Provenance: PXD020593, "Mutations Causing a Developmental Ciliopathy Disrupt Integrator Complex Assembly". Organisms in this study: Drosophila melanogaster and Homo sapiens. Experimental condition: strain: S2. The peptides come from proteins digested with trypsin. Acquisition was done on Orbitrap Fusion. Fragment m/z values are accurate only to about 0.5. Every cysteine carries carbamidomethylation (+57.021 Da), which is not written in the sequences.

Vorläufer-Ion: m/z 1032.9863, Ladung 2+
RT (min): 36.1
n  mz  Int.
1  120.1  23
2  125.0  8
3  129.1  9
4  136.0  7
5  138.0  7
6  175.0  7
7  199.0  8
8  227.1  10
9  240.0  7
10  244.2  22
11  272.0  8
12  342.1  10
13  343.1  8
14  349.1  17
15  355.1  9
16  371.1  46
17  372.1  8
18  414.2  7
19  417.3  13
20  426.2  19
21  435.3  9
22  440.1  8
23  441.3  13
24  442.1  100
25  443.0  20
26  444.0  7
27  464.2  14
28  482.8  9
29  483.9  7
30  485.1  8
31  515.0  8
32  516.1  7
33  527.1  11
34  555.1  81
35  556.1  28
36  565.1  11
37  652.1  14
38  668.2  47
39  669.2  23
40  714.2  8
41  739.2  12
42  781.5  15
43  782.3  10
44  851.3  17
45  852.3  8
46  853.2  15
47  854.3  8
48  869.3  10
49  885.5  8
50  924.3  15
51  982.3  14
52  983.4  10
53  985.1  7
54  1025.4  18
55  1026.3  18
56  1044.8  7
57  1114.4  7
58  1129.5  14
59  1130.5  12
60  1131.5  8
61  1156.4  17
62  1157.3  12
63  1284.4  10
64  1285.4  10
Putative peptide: [Gln->pyro-Glu]-QQMALLIQMTANSSTDSSR
ID confidence: secure, 99%
Molecular formula: C83H141N25O32S2; Precursor mass error: -1.7 ppm; Cleavages seen: 16 of 18; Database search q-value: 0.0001; Taxon: Drosophila melanogaster; Order not shown by the fragments: Q1-Q2
Marked peaks: 175.0 = y1+; 349.1 = y3+; 464.2 = y4+; 565.1 = y5+; 652.1 = y6+; 739.2 = y7+; 853.2 = y8+; 924.3 = y9+; 1025.4 = y10+; 1156.4 = y11+; 1284.4 = y12+; 240.0 = b2+; 371.1 = b3+; 442.1 = b4+; 555.1 = b5+; 668.2 = b6+; 781.5 = b7+; 414.2 = a4+; 527.1 = a5+; 372.1 = b3+ M+1; 443.0 = b4+ M+1; 556.1 = b5+ M+1; 669.2 = b6+ M+1; 854.3 = y8+ M+1; 1157.3 = y11+ M+1; 1285.4 = y12+ M+1